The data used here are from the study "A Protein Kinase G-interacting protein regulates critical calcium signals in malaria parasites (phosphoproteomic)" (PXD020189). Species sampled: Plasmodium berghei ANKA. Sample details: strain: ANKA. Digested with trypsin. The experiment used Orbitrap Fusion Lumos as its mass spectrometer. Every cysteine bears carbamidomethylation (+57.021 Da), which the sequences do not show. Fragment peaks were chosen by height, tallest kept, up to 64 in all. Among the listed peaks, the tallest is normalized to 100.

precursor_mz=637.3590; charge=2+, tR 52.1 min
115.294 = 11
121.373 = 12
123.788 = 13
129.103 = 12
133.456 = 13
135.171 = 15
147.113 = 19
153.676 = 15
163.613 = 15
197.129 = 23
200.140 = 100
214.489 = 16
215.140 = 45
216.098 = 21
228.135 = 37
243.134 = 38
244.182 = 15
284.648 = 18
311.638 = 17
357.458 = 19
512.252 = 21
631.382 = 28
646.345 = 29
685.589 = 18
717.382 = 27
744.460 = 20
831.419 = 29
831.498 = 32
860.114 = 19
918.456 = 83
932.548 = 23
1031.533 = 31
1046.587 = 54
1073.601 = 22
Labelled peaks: y1 at 147.11 | y6 at 631.38 | y7 at 744.46 | y8 at 831.50 | y9 at 932.55 | y10 at 1046.59 | b2 at 228.14 | y1-18 at 129.10 | b5-18 at 512.25 | a2 at 200.14
Sequence: NLNTSIASNIVK
Confidence: very high
Calculated mass: 1272.7038 Da
Precursor mass error: -0.2 ppm
Matched intensity: 38%
Bonds covered: 6 of 11
Organism: Plasmodium berghei
Measured neutral mass: 1272.703 Da
Apparently also in the isolation window: ELISNAADALEK (2+), giving b2 at 243.13 | y6 at 646.35 | y7 at 717.38 | y8 at 831.42 | y9 at 918.46 | y10 at 1031.53